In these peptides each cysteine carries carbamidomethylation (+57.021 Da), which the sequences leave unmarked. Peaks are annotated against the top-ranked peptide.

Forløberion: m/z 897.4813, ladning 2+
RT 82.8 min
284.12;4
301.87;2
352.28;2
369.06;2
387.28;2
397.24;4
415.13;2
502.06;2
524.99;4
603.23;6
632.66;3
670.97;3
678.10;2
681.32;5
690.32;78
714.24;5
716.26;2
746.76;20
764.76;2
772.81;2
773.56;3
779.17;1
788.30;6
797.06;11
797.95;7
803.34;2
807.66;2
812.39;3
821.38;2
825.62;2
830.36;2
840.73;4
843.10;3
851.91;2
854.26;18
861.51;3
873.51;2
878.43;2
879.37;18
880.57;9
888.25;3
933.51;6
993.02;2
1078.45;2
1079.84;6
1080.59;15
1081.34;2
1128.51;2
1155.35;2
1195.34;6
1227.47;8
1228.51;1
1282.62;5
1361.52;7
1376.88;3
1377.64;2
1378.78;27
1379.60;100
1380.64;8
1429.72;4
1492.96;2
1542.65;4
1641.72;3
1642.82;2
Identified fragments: [(284.12, "b3-H2O"), (387.28, "a4"), (397.24, "b4-H2O"), (415.13, "b4"), (502.06, "y4"), (603.23, "y5"), (690.32, "y12++"), (714.24, "b7"), (746.76, "y13++"), (773.56, "y7"), (797.06, "y14++"), (861.51, "b8"), (933.51, "y8"), (1078.45, "b10"), (1080.59, "y9"), (1195.34, "y10"), (1282.62, "y11"), (1361.52, "y12-H2O"), (1379.60, "y12"), (1380.64, "y12 iso1"), (1429.72, "b13"), (1542.65, "b14"), (1641.72, "b15"), (1642.82, "b15 iso1")]
Best hit: LSTLPSDFCGLTHLVK[Label:13C(6)], probability 99%
Modifications: a heavy SILAC label on K16
Calculated mass: 1792.9489 Da
Intensity explained: 64%
Bonds covered: 14 of 15
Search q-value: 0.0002
Organism: Mus musculus

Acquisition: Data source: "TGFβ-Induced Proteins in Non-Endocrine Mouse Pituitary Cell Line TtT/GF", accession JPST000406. Taxonomy: Mus musculus. Recorded for this sample: strain: TtT/GF; material: cultured cells; silac mix: vehicle (light) and TGFβ (heavy); fraction: fraction 15. Cleavage enzyme: trypsin. Measured on LTQ Orbitrap. Fragment m/z values are accurate only to about 0.5.